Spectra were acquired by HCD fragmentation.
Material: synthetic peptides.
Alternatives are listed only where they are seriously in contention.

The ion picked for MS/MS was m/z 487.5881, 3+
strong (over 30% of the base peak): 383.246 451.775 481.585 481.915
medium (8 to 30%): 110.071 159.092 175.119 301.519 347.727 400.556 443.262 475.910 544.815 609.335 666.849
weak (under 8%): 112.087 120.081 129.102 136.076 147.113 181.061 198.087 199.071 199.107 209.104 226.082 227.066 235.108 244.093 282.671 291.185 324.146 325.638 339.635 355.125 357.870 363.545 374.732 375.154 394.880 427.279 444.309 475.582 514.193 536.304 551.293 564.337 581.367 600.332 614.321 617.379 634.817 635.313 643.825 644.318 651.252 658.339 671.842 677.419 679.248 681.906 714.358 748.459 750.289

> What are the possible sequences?
QDEWHALHLRR [99%]

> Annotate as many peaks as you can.
110.071 -> Imm-H | 112.087 -> Imm-R-NH3 | 159.092 -> Imm-W | 175.119 -> y1 | 209.104 -> internal HA | 226.082 -> b2-H2O | 227.066 -> b2-NH3 | 244.093 -> b2 | 282.671 -> y4-NH3(2+) | 291.185 -> y4(2+) | 324.146 -> internal WH | 339.635 -> b5-H2O(2+) | 347.727 -> y5(2+) | 355.125 -> b3-H2O | 363.545 -> y8(3+) | 374.732 -> y6-NH3(2+) | 375.154 -> b6-H2O(2+) | 383.246 -> y6(2+) | 427.279 -> y3-NH3 | 443.262 -> y7-NH3(2+) | 451.775 -> y7(2+) | 481.585 -> p-H2O(3+) | 481.915 -> p-NH3(3+) | 536.304 -> y8-NH3(2+) | 544.815 -> y8(2+) | 564.337 -> y4-NH3 | 581.367 -> y4 | 600.332 -> y9-H2O(2+) | 609.335 -> y9(2+) | 634.817 -> b10-H2O(2+) | 635.313 -> b10-NH3(2+) | 643.825 -> b10(2+) | 658.339 -> y10-NH3(2+) | 666.849 -> y10(2+) | 677.419 -> y5-NH3 | 679.248 -> b5-NH3 | 748.459 -> y6-NH3 | 750.289 -> b6-NH3